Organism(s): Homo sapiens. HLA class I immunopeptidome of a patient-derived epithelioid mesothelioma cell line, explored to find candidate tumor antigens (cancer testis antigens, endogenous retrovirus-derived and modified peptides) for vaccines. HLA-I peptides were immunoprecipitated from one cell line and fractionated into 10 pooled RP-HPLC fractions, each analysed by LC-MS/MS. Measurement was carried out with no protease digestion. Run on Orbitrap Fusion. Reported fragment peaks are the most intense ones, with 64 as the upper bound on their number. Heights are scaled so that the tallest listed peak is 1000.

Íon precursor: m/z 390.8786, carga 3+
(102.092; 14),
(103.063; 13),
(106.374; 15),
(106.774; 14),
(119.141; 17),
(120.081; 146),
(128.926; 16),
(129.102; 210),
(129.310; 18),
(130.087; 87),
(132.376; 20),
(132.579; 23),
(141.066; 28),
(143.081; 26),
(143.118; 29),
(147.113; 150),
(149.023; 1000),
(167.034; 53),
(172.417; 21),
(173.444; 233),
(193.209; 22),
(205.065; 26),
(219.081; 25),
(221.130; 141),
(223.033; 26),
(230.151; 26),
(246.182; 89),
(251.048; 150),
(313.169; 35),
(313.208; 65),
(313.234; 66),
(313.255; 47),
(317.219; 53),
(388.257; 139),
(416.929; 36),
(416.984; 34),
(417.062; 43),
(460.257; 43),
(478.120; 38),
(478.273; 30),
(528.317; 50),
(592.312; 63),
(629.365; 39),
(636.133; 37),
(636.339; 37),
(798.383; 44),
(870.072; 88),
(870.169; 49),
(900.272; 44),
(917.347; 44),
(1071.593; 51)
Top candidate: KTFTTGM[Oxidation]AAVK
Estimated probability: 99%
Competing matches: none
Formula: C51H87N13O16S
Monoisotopic mass: 1169.6114 Da
Precursor error: +2.2 ppm
Protein: Unconventional myosin-XVIIIa (MYO18A, Q92614)
Measured neutral mass: 1169.614 Da
Order not fixed by the main ion series: K1-T2, F3-T4
Peak labels:
immonium F	120.081
y1-H2O	129.102
y1-NH3	130.087
y1	147.113
b2	230.151
y2	246.182
y3	317.219
y4	388.257
b4-H2O	460.257
b4	478.273
y6-CH4SO	528.317
y6	592.312
y7-CH4SO	629.365
b6	636.339